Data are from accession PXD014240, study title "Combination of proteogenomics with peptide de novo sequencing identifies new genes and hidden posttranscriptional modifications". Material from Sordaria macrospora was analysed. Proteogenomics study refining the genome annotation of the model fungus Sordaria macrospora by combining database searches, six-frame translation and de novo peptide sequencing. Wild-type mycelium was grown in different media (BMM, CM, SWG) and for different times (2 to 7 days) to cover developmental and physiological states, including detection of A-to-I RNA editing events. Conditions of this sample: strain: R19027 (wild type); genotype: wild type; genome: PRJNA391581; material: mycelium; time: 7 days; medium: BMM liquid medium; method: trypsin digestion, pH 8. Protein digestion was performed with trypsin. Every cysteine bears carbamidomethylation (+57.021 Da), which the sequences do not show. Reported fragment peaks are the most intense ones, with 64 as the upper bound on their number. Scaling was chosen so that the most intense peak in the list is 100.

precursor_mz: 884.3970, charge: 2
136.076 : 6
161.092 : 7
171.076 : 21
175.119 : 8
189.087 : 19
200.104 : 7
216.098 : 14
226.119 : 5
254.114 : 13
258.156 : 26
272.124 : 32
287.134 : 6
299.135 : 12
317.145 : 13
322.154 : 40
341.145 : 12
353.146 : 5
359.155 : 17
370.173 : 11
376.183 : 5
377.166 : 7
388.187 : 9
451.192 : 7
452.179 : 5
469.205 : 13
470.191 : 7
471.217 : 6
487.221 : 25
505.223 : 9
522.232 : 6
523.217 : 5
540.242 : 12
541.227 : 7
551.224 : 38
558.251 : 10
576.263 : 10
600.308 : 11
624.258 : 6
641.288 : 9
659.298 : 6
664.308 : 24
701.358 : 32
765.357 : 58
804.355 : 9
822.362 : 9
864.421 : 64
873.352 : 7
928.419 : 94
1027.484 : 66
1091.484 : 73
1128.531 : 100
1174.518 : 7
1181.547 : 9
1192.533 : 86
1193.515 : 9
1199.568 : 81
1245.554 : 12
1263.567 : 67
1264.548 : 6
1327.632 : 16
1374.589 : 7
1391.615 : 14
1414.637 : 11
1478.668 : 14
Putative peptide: STTSQATYYTINDM(+15.99)R
Assignment confidence: confident
Next best: nothing close
PTMs: oxidation on M14 | Intensity explained: 84% | Backbone bonds with an ion: 12 of 14 | Protein's organism: Sordaria macrospora | Precursor neutral mass: 1766.779 Da | Order not fixed by the main ion series: S1-T2, N12-D13
What each peak is: immonium Y 136.076, a2 161.092, b2-H2O 171.076, y1 175.119, b2 189.087, internal QA 200.104, internal SQ 216.098, y2-CH4SO 258.156, b3-H2O 272.124, internal SQA 287.134, internal TSQ-H2O 299.135, internal TSQ 317.145, y2 322.154, b4-H2O 359.155, b4 377.166, b5 505.223, y4 551.224, b6-H2O 558.251, b6 576.263, y5-CH4SO 600.308, b7-H2O 659.298, y5 664.308, y6-CH4SO 701.358, y6 765.357, b8-H2O 822.362, y7-CH4SO 864.421, y7 928.419, y8-CH4SO 1027.484, y8 1091.484, y9-CH4SO 1128.531, y9-H2O 1174.518, y9 1192.533, b11-H2O 1199.568, y10-H2O 1245.554, y10 1263.567, y11-CH4SO 1327.632, y11-NH3 1374.589, y11 1391.615, y12 1478.668